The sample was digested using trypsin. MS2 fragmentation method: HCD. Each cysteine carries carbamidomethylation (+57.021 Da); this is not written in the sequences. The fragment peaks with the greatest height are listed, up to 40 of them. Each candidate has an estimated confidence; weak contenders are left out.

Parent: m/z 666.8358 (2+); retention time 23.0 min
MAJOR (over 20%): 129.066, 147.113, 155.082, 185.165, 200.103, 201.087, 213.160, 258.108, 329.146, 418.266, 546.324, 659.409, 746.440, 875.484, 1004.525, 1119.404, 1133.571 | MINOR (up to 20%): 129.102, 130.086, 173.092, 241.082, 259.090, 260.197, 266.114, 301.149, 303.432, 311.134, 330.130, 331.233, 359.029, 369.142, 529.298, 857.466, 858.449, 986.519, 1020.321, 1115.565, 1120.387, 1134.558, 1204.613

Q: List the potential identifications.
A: AGAEEESLQSAIK
Conf.: 0.99

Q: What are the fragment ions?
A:
129.066  b2
129.102  y1-18
130.086  y1-17
147.113  y1
173.092  AE-28 internal
200.103  b3
201.087  AE internal
241.082  EE-18 internal
258.108  GAE internal
259.090  EE internal
260.197  y2
301.149  a4
311.134  b4-18
329.146  b4
330.130  AEE internal
331.233  y3
418.266  y4
529.298  y5-17
546.324  y5
659.409  y6
746.440  y7
857.466  y8-18
858.449  y8-17
875.484  y8
986.519  y9-18
1004.525  y9
1115.565  y10-18
1133.571  y10
1204.613  y11

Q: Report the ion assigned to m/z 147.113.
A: mz=147.113; ion=y1; description=the last residue (K), charge 1+

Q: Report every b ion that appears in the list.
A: b2, b3 and b4.

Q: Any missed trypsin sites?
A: No missed sites.